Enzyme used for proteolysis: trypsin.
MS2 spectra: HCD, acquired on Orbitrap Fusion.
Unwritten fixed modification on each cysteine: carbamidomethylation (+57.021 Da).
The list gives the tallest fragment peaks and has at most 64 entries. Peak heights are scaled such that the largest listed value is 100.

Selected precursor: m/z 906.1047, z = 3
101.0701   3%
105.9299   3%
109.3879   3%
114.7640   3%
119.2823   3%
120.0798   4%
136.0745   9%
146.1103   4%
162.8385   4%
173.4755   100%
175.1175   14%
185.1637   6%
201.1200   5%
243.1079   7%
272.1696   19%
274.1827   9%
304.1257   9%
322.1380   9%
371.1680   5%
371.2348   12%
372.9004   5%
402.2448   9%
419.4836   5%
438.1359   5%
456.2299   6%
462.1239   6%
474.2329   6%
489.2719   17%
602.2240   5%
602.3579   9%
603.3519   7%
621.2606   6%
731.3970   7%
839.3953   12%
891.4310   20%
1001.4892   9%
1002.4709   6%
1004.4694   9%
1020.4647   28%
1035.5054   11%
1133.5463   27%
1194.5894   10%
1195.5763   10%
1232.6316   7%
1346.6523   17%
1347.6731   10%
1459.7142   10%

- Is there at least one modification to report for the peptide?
  The answer is no.

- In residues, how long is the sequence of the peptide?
  23 residues.

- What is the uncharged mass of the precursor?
  Mass (neutral) 2715.292 Da, computed as (m/z − 1.00728) × 3.

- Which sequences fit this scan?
  YSAMLASYQNQINVLECELSQVR [very strong, 99%]

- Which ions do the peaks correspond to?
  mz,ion
101.0701,imm. Q
136.0745,imm. Y
175.1175,y(1)
274.1827,y(2)
304.1257,b(3)-H2O
322.1380,b(3)
402.2448,y(3)
489.2719,y(4)
602.3579,y(5)
731.3970,y(6)
891.4310,y(7)
1002.4709,y(8)-H2O
1020.4647,y(8)
1133.5463,y(9)
1232.6316,y(10)
1346.6523,y(11)